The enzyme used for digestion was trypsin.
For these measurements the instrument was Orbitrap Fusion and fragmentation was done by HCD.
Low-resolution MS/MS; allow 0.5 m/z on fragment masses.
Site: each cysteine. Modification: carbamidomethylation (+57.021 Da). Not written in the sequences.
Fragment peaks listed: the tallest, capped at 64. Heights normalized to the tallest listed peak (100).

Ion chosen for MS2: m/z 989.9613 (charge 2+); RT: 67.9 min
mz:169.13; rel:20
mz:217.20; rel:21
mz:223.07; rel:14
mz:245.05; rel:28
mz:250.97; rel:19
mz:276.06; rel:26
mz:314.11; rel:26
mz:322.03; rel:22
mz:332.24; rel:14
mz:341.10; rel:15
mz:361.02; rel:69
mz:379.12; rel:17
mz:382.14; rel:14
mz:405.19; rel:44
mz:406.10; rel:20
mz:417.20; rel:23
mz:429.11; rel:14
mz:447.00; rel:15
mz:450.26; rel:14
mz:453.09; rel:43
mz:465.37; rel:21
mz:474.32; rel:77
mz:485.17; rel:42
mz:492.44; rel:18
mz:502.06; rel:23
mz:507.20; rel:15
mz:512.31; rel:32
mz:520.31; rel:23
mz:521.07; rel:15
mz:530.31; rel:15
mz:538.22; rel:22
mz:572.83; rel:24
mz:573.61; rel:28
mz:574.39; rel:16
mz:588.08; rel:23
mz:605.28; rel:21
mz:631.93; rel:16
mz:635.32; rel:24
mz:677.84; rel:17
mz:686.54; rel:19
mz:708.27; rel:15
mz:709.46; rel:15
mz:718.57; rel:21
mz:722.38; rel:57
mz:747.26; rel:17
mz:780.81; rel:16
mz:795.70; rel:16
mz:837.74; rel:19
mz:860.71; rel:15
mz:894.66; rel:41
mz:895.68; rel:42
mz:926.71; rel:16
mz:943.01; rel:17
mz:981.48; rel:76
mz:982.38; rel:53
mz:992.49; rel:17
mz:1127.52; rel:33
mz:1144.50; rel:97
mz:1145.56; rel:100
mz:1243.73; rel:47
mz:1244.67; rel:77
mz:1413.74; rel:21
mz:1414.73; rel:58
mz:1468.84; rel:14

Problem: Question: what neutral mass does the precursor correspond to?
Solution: The calculation (m/z − 1.00728) × 2 returns 1977.908 Da.

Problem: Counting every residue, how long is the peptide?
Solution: Number of residues: 18.

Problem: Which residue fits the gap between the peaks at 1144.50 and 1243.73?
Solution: Spacing 99.23 -> valine (V), residue mass 99.07.

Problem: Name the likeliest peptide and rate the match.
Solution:
1. LMSYAGLVYSGDTTDETR | 99%

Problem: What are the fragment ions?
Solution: 217.20 = a2; 245.05 = b2; 276.06 = y2; 314.11 = b3-H2O; 332.24 = b3; 405.19 = y3; 520.31 = y4; 538.22 = a5; 572.83 = y10(2+); 605.28 = b6-H2O; 718.57 = b7-H2O; 722.38 = y6; 894.66 = y8; 981.48 = y9; 982.38 = y9 13C; 1144.50 = y10; 1243.73 = y11; 1413.74 = y13

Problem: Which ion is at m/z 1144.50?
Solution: The peak at m/z 1144.50 comes from y10, that is, the last 10 residues (YSGDTTDETR), charge 1+.

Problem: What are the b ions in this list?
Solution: b2 and b3.

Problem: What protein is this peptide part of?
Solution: M3 family oligoendopeptidase (KEC54_15475, A0AAX3W9E2), residues 105 to 122; it is shared, with other genes numbering 2.